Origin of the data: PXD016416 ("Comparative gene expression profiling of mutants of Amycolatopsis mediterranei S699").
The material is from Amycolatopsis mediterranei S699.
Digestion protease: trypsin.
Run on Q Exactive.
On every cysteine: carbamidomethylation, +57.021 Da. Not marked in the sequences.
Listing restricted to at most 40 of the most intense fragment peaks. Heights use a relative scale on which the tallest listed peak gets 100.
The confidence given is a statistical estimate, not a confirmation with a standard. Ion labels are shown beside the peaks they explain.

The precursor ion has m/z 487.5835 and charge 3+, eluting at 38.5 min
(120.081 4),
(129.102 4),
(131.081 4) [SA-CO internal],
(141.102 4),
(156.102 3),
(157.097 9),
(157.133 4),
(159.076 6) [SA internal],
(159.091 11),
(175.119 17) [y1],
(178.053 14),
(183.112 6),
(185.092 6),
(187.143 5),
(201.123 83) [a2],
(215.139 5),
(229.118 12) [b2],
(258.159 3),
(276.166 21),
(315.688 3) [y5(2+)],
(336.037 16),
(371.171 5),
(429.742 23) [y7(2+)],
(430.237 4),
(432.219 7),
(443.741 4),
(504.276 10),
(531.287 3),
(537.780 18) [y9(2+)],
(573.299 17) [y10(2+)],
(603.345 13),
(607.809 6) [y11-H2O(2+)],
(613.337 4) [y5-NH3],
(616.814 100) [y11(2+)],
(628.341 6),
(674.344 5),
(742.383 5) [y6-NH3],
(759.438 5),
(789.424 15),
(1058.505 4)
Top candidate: DLSATDVEEAVRR (99%)
Mods: none; Chemical formula: C59H101N19O24; Precursor mass error: +1.4 ppm; Explained intensity: 60%; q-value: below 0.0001; Observed mass: 1459.729 Da; Residues whose order the peaks leave open: D1-L2, T5-D6, V7-E8, E9-R12